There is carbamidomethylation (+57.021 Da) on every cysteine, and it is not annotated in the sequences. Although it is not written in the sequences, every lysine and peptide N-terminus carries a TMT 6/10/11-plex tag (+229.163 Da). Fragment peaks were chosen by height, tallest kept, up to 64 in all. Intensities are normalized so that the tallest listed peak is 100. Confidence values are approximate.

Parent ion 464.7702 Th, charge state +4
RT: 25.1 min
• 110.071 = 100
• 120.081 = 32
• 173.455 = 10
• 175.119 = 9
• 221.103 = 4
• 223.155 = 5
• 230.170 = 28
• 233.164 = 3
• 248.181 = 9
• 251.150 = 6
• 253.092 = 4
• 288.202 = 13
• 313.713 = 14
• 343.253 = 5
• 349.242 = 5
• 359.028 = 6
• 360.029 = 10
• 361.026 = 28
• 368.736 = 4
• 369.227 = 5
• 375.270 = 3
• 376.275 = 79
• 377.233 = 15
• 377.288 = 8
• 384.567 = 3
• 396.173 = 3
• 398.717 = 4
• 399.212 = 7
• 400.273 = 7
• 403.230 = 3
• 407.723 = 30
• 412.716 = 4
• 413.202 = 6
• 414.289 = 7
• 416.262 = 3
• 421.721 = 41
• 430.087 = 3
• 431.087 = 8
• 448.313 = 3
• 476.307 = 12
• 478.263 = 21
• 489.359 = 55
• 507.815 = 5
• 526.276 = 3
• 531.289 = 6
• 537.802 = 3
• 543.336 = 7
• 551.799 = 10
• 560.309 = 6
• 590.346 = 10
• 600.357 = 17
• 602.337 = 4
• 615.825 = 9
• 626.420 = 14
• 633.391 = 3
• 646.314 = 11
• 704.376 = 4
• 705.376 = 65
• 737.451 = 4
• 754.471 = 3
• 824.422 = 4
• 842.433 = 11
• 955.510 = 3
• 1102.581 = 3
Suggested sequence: FVNDHLFQHLK
Confidence: confident
Also possible: none close
Mass error: +0.4 ppm
Intensity explained: 70%
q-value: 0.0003
Observed mass: 1855.052 Da
Order not fixed by the main ion series: none
Peaks accounted for: {"110.071": "imm. H", "120.081": "imm. F", "223.155": "int. HL-CO", "230.170": "intact tag", "251.150": "int. HL", "253.092": "int. DH", "313.713": "y3²⁺", "349.242": "a1", "369.227": "y4-NH3²⁺", "376.275": "y1", "377.233": "b1", "384.567": "y7³⁺", "412.716": "b5-H2O²⁺", "413.202": "b5-NH3²⁺", "421.721": "b5²⁺", "448.313": "a2", "476.307": "b2", "478.263": "b6²⁺", "489.359": "y2", "507.815": "y6²⁺", "526.276": "int. HLFQ", "551.799": "b7²⁺", "590.346": "b3", "615.825": "b8²⁺", "626.420": "y3", "705.376": "b4", "737.451": "y4-NH3", "754.471": "y4", "824.422": "b5-H2O", "842.433": "b5", "955.510": "b6", "1102.581": "b7"}

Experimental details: Material from Arabidopsis thaliana was analysed. Experimental condition: material: seedling. Digestion was done with trypsin. Instrument: Q Exactive, HCD.